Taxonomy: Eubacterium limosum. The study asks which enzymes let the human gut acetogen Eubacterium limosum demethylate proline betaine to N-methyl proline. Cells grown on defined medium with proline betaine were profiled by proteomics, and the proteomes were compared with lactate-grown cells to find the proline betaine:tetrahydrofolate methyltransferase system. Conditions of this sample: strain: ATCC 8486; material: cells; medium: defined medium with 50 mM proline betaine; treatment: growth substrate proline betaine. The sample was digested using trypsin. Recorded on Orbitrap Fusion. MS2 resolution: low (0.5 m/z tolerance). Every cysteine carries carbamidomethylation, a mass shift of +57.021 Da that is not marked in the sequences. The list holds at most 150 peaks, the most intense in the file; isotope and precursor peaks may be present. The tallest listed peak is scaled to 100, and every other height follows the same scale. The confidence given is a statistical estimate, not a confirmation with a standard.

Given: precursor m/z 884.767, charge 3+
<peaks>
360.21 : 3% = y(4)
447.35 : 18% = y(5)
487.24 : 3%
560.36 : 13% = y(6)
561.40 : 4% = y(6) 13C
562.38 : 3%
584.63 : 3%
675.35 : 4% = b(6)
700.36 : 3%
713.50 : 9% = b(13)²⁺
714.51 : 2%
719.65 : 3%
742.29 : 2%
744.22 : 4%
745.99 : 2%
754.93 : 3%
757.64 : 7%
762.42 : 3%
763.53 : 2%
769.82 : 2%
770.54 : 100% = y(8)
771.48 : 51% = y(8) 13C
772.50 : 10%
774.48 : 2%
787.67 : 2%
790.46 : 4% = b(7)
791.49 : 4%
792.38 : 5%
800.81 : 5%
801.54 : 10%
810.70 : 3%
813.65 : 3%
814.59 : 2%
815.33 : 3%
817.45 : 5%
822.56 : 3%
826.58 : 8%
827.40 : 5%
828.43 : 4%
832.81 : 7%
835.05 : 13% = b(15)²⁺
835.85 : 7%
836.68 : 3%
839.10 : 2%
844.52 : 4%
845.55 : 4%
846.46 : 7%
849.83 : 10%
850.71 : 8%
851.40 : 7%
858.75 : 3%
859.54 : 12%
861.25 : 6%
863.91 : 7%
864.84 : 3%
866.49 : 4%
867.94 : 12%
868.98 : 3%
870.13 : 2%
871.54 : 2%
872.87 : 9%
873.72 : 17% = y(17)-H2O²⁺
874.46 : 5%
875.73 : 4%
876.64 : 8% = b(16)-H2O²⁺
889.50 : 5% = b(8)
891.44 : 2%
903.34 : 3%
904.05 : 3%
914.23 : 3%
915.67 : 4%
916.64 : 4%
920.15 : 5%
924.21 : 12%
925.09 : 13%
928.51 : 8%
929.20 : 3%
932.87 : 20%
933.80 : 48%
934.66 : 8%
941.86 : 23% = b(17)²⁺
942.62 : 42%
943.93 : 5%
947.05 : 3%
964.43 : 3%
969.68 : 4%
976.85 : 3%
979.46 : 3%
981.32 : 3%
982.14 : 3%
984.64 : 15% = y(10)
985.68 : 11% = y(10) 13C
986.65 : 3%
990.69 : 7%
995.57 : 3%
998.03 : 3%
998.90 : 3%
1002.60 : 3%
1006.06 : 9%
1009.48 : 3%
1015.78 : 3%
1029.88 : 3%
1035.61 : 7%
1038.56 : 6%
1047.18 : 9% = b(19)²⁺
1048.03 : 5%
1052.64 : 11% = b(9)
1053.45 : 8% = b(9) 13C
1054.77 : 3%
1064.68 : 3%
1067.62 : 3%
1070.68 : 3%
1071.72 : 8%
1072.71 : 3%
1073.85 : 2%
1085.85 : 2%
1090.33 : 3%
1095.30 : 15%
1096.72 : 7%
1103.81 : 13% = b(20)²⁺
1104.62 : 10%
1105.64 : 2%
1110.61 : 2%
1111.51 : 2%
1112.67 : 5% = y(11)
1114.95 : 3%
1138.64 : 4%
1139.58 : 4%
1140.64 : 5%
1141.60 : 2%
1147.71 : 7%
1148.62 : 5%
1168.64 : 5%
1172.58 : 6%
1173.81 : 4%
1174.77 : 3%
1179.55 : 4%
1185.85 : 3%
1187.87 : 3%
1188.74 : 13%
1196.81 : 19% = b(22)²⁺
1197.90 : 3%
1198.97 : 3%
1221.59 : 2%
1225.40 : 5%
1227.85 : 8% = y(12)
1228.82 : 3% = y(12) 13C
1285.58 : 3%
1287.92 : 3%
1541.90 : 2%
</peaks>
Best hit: TCGDKLDVYSGNDDQTLPILSVGGK
Conf.: very strong
Lower-ranked matches: none
Chemical formula: C112H182N30O42S; Theoretical neutral mass: 2651.2749 Da; Bonds covered: 12 of 24; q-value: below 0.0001; Measured neutral mass: 2651.279 Da; Stretches of unproven order: T1-L6, S10-D13, T16-L17, P18-I19, G23-K25